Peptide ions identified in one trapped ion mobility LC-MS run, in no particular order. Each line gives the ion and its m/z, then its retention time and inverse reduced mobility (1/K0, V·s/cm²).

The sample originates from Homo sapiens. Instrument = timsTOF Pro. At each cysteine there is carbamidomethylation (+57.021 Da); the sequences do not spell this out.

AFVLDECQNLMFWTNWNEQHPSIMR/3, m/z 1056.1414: 96.0 min, 1/K0 1.050
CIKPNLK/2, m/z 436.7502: 15.3 min, 1/K0 0.842
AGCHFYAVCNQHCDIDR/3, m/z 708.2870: 31.8 min, 1/K0 0.933
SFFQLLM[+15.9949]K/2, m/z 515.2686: 69.8 min, 1/K0 0.858
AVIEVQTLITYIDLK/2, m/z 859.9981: 100.8 min, 1/K0 1.178
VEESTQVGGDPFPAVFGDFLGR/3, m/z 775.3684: 101.8 min, 1/K0 0.928
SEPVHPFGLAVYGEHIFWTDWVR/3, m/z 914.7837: 95.8 min, 1/K0 1.035
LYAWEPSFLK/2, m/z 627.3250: 76.0 min, 1/K0 0.958
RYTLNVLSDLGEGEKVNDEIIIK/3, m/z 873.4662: 75.2 min, 1/K0 1.053
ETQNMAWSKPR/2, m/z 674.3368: 24.3 min, 1/K0 1.005
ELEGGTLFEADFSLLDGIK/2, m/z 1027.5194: 104.6 min, 1/K0 1.220
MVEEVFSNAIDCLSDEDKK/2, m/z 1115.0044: 73.1 min, 1/K0 1.300
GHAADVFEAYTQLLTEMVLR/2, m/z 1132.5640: 109.7 min, 1/K0 1.244
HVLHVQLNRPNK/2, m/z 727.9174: 21.5 min, 1/K0 1.030
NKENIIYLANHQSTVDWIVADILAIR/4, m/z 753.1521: 103.3 min, 1/K0 1.005
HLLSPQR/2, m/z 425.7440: 15.2 min, 1/K0 0.790
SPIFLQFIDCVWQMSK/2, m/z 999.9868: 111.3 min, 1/K0 1.167
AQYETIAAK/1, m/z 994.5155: 25.0 min, 1/K0 1.080
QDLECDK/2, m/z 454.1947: 8.0 min, 1/K0 0.802
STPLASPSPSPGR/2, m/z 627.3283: 30.3 min, 1/K0 0.935
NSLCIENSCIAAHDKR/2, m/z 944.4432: 30.9 min, 1/K0 1.154
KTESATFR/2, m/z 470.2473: 1.1 min, 1/K0 0.800
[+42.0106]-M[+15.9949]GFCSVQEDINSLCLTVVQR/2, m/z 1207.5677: 73.2 min, 1/K0 1.306
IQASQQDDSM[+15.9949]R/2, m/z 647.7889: 13.0 min, 1/K0 0.917
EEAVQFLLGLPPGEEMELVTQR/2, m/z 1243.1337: 102.0 min, 1/K0 1.329
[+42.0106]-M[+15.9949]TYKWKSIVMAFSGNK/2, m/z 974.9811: 58.0 min, 1/K0 1.197
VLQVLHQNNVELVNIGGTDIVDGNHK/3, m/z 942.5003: 67.4 min, 1/K0 1.152
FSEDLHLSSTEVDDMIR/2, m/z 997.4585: 67.2 min, 1/K0 1.174
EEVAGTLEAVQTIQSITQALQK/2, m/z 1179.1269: 102.9 min, 1/K0 1.322
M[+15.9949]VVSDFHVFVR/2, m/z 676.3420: 53.8 min, 1/K0 0.989
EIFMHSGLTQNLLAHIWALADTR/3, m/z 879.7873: 102.2 min, 1/K0 1.042
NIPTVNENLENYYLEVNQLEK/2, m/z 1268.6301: 84.7 min, 1/K0 1.317
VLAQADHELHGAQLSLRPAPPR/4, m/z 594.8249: 44.3 min, 1/K0 0.926
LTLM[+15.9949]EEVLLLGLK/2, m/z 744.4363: 93.0 min, 1/K0 1.052
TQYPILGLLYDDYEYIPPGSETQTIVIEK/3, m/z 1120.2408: 104.7 min, 1/K0 1.162
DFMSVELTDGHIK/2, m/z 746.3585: 60.2 min, 1/K0 1.074
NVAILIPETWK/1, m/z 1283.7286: 75.5 min, 1/K0 0.991
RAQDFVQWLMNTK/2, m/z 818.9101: 77.5 min, 1/K0 1.094
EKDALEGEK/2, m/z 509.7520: 1.6 min, 1/K0 0.824
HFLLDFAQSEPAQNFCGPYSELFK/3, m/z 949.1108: 96.4 min, 1/K0 1.044
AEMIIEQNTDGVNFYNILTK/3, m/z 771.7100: 89.2 min, 1/K0 0.912
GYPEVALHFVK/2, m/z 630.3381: 55.2 min, 1/K0 0.999
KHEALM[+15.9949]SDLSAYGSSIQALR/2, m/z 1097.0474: 54.4 min, 1/K0 1.260
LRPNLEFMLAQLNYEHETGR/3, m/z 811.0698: 73.5 min, 1/K0 1.063
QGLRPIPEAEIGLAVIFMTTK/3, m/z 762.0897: 101.8 min, 1/K0 0.936
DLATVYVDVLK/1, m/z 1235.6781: 79.6 min, 1/K0 0.870
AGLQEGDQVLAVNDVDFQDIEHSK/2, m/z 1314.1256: 70.9 min, 1/K0 1.345
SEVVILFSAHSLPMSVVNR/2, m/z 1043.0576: 81.4 min, 1/K0 1.312
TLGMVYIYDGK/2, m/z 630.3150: 60.9 min, 1/K0 0.955
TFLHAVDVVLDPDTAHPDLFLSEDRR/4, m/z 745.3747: 81.7 min, 1/K0 0.989
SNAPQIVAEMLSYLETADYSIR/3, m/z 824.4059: 111.6 min, 1/K0 1.012
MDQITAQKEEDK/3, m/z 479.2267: 19.3 min, 1/K0 0.780
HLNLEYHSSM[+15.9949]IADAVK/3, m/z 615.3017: 42.7 min, 1/K0 0.922
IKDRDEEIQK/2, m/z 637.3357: 4.7 min, 1/K0 0.937